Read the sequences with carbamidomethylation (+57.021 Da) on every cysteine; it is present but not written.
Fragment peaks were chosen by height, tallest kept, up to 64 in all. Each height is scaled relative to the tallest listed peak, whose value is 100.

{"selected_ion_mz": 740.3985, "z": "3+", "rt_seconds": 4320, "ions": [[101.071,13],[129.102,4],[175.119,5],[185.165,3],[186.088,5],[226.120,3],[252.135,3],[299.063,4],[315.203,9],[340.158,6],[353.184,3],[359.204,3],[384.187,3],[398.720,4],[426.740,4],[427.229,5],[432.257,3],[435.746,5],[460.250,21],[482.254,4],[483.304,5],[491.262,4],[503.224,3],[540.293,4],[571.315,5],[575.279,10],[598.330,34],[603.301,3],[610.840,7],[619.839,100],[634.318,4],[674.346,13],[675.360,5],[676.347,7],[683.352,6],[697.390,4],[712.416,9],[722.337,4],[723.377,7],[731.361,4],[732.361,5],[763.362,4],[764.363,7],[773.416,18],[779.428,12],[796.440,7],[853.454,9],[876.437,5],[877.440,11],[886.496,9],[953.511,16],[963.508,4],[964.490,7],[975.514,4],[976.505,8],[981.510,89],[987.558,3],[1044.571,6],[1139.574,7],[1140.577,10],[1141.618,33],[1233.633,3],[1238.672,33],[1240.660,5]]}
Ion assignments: y1 +R 175.119; y3 +PS 359.204; y4 +T 460.250; y5 +D 575.279; y6 +V 674.346; y7 +V 773.416; y8 +I 886.496; y9 +T 987.558; y10 +G 1044.571; y11 +P 1141.618; y11++ 571.315; y12 +P 1238.672; y12++ 619.839; b4 483.304; b5 +D 598.330; b7 +PT 796.440; b7++ 398.720; b8 +G 853.454; b8++ 427.229; b9 +Q 981.510; b9++ 491.262; y12-H2O++ 610.840; y13-NH3++ 675.360; b9-H2O 963.508; b9-NH3 964.490; b9-H2O++ 482.254; a1 101.071; a9 953.511; GQ internal 186.088; QP internal 226.120; PPG internal 252.135; PPGT internal 353.184; PTGQ internal 384.187
Putative peptide: QRVVDPTGQPPGTIVVDTPSR (prob. 99%)
PTMs: none
Monoisotopic mass: 2218.1706 Da
Error: +1.4 ppm
Order not shown by the fragments: Q1-V4, P6-T7, P19-S20
Looks chimeric with: NPQYVLESDGSLR, 2+, precursor 739.37. Ions: y4 432.257; b4 503.224; y6 634.318; y7 763.362; y8 876.437; y9 975.514

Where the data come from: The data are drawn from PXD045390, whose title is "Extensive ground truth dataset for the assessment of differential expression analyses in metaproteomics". Peptides were generated by digestion with trypsin. Spectra were recorded on Orbitrap Exploris 480 using HCD fragmentation.